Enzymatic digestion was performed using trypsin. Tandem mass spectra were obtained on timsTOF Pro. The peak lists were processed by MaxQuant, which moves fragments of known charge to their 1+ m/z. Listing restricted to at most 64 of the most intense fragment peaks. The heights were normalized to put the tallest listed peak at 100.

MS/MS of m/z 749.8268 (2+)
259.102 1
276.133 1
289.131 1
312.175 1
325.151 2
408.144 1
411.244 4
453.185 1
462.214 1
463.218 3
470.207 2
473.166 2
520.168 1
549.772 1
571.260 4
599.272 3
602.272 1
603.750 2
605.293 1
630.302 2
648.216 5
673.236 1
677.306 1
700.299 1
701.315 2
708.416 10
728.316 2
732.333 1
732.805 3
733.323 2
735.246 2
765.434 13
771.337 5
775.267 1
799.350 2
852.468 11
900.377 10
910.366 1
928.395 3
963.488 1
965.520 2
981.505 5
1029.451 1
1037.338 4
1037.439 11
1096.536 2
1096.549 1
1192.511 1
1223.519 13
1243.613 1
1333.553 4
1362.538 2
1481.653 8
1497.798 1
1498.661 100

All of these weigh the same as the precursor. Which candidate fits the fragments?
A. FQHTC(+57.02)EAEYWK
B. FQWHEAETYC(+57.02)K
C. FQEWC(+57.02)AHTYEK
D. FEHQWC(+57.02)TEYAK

The answer is B.

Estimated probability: 99%
Explained peaks: {"276.133": "b2", "289.131": "y2-18", "453.185": "y3-17", "462.214": "b3", "470.207": "y3", "571.260": "y4", "599.272": "b4", "603.750": "y9-17^2", "700.299": "y5", "728.316": "b5", "771.337": "y6", "799.350": "b6", "900.377": "y7", "928.395": "b7", "1029.451": "b8", "1037.439": "y8", "1192.511": "b9", "1223.519": "y9", "1333.553": "y10-18"}